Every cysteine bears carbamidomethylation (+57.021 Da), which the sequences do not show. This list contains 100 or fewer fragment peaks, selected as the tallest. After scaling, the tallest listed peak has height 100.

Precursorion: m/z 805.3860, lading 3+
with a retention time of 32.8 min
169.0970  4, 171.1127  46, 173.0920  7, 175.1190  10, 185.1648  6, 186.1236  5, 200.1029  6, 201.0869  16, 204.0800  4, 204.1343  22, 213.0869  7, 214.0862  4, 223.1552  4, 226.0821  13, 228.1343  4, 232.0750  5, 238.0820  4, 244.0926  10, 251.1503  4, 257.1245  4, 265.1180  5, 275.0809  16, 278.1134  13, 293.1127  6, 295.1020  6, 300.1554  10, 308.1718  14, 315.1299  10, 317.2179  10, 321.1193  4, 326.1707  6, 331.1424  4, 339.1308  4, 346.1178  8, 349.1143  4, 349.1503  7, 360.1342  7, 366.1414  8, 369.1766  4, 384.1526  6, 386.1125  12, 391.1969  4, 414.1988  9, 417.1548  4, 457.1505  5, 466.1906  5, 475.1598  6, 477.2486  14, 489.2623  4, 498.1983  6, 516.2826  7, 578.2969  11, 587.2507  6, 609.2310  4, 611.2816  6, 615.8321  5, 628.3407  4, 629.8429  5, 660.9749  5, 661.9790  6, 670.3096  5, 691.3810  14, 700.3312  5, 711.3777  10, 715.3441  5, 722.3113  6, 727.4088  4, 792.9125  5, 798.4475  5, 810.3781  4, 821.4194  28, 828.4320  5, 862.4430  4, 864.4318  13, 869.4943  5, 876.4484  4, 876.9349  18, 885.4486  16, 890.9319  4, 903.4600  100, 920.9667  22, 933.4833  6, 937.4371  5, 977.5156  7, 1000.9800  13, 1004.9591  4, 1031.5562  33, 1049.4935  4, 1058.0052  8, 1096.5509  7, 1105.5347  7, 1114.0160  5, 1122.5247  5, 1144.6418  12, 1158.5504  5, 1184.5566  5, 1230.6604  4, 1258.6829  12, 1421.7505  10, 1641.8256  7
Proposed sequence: VAENCAQGYYNIKPDLTCLGK
ID confidence: 99%
Molecular formula: C104H164N28O34S2
Calculated monoisotopic mass: 2413.1406 Da
Precursor mass error: -1.8 ppm
Neutral mass: 2413.136 Da
Interpreted peaks:
m/z 171.1127: b(2)
m/z 173.0920: AE-CO internal
m/z 186.1236: y(2)-H2O
m/z 200.1029: AQ internal
m/z 201.0869: AE internal
m/z 204.0800: CA-CO internal
m/z 204.1343: y(2)
m/z 213.0869: PD internal
m/z 226.0821: EN-H2O internal
m/z 228.1343: NI internal
m/z 232.0750: CA internal
m/z 244.0926: EN internal
m/z 257.1245: AQG internal
m/z 275.0809: NC internal
m/z 278.1134: YN internal
m/z 300.1554: b(3)
m/z 315.1299: AEN internal
m/z 317.2179: y(3)
m/z 326.1707: PDL internal
m/z 331.1424: CLG internal
m/z 346.1178: NCA internal
m/z 349.1503: QGY internal
m/z 360.1342: CAQ internal
m/z 384.1526: GYY internal
m/z 391.1969: YNI internal
m/z 414.1988: b(4)
m/z 417.1548: CAQG internal
m/z 475.1598: AENC internal
m/z 477.2486: y(4)
m/z 498.1983: GYYN internal
m/z 516.2826: y(9)(2+)
m/z 578.2969: y(5)
m/z 587.2507: PDLTC internal
m/z 629.8429: y(11)(2+)
m/z 691.3810: y(6)
m/z 700.3312: PDLTCL internal
m/z 711.3777: y(12)(2+)
m/z 792.9125: y(13)(2+)
m/z 821.4194: y(14)(2+)
m/z 876.4484: y(15)-H2O(2+)
m/z 876.9349: y(15)-NH3(2+)
m/z 885.4486: y(15)(2+)
m/z 903.4600: y(8)
m/z 920.9667: y(16)(2+)
m/z 1000.9800: y(17)(2+)
m/z 1031.5562: y(9)
m/z 1049.4935: y(18)-NH3(2+)
m/z 1058.0052: y(18)(2+)
m/z 1114.0160: y(19)-NH3(2+)
m/z 1122.5247: y(19)(2+)
m/z 1144.6418: y(10)
m/z 1258.6829: y(11)
m/z 1421.7505: y(12)
m/z 1641.8256: y(14)

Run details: Species: Aliivibrio salmonicida LFI1238. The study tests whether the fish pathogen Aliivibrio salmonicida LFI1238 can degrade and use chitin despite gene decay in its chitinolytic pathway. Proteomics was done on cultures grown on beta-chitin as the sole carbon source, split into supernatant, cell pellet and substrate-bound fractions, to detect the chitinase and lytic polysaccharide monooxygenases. The protein sample was treated with trypsin for digestion. The instrument in this experiment was Q Exactive; ions were fragmented by HCD.